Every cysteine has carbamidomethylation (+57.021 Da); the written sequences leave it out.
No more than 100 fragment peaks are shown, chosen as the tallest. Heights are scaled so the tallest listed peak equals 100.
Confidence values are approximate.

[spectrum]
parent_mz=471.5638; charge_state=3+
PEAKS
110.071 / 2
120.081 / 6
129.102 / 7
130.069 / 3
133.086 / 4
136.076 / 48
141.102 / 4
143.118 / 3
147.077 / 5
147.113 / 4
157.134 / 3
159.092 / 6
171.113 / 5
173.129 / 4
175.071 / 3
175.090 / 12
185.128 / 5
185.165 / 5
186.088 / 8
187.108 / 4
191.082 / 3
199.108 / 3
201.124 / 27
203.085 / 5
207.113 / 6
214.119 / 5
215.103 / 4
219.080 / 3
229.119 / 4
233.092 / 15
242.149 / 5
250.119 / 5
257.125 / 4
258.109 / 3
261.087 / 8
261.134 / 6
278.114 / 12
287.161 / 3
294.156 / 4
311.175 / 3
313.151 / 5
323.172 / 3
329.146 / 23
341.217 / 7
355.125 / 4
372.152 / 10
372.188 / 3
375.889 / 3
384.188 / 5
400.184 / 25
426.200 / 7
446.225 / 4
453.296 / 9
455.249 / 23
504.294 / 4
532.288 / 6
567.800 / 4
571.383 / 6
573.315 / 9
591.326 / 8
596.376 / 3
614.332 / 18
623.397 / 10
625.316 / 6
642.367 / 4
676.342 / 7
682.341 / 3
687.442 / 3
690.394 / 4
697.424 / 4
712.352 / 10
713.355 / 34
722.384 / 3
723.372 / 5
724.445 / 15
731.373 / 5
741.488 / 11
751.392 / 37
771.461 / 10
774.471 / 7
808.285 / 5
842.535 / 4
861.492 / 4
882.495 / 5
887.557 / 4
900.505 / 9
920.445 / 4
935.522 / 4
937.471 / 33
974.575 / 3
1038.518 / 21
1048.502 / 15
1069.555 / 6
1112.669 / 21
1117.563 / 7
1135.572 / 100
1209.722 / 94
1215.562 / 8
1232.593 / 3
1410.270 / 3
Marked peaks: 185.13 -> y1+ +R(+10), 242.15 -> y2+ +G, 341.22 -> y3+ +V, 171.11 -> y3++, 614.33 -> y5+ +CI, 751.39 -> y6+ +H, 937.47 -> y7+ +W, 1038.52 -> y8+ +T, 1135.57 -> y9+ +P, 625.32 -> y10++ +N, 278.11 -> b2+ +YN, 400.18 -> b6++, 920.45 -> y7-NH3+, 1117.56 -> y9-H2O+, 1232.59 -> y10-NH3+, 261.09 -> b2-NH3+, 250.12 -> a2+, 313.15 -> NPT internal, 110.07 -> imm. H, 136.08 -> imm. Y, 159.09 -> imm. W
Ranking: {"YNPTWHCIVGR(+10)": 0.99}
Calculated monoisotopic mass: 1411.6695 Da
Bond coverage: 9 of 10
Measured neutral mass: 1411.670 Da
Order not shown by the fragments: C7-I8

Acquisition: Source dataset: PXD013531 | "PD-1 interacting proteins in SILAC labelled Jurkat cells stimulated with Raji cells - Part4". Source organism: Homo sapiens. The study identifies proteins that interact with PD-1 in Jurkat T cells expressing Twin-Strep-tagged PD-1 after contact with SILAC heavy-labelled Raji B cells, expressing or lacking PD-L1, that present the superantigen SEE. Cells were analysed before stimulation and after 2 min of stimulation, in three independent replicates. Sample conditions: strain: Jurkat T cells with heavy-labelled Raji B cells; material: PD-1-OST affinity-purified complexes from cell lysate; extract: Strep-Tactin affinity purification. The proteins were cleaved with trypsin. The data come from Orbitrap Fusion Lumos. Fragments with a clear isotope pattern were recalculated as singly charged ions.